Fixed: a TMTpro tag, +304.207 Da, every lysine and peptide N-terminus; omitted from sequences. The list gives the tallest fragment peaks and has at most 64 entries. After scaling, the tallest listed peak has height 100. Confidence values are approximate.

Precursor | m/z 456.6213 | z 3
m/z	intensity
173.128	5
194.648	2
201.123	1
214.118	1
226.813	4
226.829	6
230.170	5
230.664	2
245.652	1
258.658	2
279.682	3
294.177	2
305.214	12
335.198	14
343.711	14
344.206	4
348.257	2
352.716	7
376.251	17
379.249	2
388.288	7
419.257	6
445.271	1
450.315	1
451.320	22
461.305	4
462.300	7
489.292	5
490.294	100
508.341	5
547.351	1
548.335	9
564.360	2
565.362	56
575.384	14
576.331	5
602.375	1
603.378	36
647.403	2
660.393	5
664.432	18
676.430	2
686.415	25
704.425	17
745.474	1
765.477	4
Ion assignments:
451.320 → y1
565.362 → y2
664.432 → y3
765.477 → y4
376.251 → b1
490.294 → b2
603.378 → b3
704.425 → b4
547.351 → y2-H2O
548.335 → y2-NH3
647.403 → y3-NH3
686.415 → b4-H2O
348.257 → a1
462.300 → a2
575.384 → a3
676.430 → a4
173.128 → internal TV-CO
201.123 → internal TV
214.118 → internal VN
305.214 → cleaved tag
What it could be: {"ANITVNK": "99%"}
Chemical formula: C48[13C]14H108N12[15N]4O17
Share of listed intensity explained: 76%
Bonds covered: 6 of 6
Order taken from the database: none

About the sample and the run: The digesting enzyme was trypsin. Acquisition instrument: Orbitrap Fusion Lumos.